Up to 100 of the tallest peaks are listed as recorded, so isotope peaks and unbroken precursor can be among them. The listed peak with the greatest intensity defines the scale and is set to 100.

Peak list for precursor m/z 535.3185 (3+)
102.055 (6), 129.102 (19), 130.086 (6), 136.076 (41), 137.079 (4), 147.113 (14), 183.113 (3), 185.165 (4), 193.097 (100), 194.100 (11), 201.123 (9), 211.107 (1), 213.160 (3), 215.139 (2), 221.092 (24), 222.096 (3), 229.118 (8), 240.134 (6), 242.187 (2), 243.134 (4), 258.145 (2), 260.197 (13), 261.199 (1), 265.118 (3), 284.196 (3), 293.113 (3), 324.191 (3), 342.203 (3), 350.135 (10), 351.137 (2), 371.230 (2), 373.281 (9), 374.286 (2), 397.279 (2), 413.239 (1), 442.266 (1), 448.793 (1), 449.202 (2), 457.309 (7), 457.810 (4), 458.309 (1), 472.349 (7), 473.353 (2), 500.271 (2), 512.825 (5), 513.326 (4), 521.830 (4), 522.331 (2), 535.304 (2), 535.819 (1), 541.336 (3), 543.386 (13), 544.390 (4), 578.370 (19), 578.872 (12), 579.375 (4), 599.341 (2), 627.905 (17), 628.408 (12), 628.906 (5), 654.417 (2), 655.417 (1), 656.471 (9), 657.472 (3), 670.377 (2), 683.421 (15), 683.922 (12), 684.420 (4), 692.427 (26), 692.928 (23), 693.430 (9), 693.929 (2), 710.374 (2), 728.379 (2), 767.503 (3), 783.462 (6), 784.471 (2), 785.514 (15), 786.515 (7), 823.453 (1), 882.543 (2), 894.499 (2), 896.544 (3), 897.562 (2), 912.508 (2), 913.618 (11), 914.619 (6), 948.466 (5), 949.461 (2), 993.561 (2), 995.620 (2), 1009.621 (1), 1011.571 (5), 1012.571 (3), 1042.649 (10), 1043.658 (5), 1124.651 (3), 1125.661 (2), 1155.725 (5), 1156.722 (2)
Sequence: GYEVLEKELAVLLK
Conf.: 99%
Other candidates: none in contention
Mods: none
Chemical formula: C75H126N16O22
Theoretical neutral mass: 1602.9233 Da
Precursor error: +6.5 ppm
Explained intensity: 89%
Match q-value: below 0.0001
Interpreted peaks:
102.055 → immonium E
129.102 → y1-H2O
130.086 → y1-NH3
136.076 → immonium Y
137.079 → immonium Y 13C
147.113 → y1
185.165 → internal-VL-CO
193.097 → a2
194.100 → a2 13C
201.123 → internal-EV-CO
211.107 → internal-EV-H2O
213.160 → internal-VL
215.139 → internal-LE-CO
221.092 → b2
222.096 → b2 13C
229.118 → internal-EV
240.134 → internal-EK-H2O
242.187 → y2-H2O
243.134 → internal-LE
258.145 → internal-EK
260.197 → y2
261.199 → y2 13C
265.118 → internal-YE-CO
284.196 → internal-LAV
293.113 → internal-YE
324.191 → internal-EVL-H2O
342.203 → internal-EVL
350.135 → b3
351.137 → b3 13C
371.230 → internal-LEK
373.281 → y3
374.286 → y3 13C
397.279 → internal-LAVL
413.239 → internal-ELAV
442.266 → internal-KELA
448.793 → y8-NH3 2+
449.202 → b4
457.309 → y8 2+
457.810 → y8 2+ 13C
458.309 → y8 2+ 13C2
472.349 → y4
473.353 → y4 13C
500.271 → internal-LEKE
512.825 → y9-H2O 2+
513.326 → y9-H2O 2+ 13C
521.830 → y9 2+
522.331 → y9 2+ 13C
543.386 → y5
544.390 → y5 13C
578.370 → y10 2+
578.872 → y10 2+ 13C
579.375 → y10 2+ 13C2
627.905 → y11 2+
628.408 → y11 2+ 13C
628.906 → y11 2+ 13C2
656.471 → y6
657.472 → y6 13C
683.421 → y12-H2O 2+
683.922 → y12-H2O 2+ 13C
684.420 → y12-H2O 2+ 13C2
692.427 → y12 2+
692.928 → y12 2+ 13C
693.430 → y12 2+ 13C2
693.929 → y12 2+ 13C3
767.503 → y7-H2O
785.514 → y7
786.515 → y7 13C
948.466 → b8
1042.649 → y9
1043.658 → y9 13C
1155.725 → y10
1156.722 → y10 13C

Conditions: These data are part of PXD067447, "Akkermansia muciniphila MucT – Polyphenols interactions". The sample originates from Akkermansia muciniphila ATCC BAA-835. Sample details: strain: MucT (ATCC BAA-835); material: cells; medium: basal medium; treatment: vehicle control; time: 21 h. Protein cleavage by trypsin. Mass spectrometer: Orbitrap Exploris 480. Fragmentation method: HCD.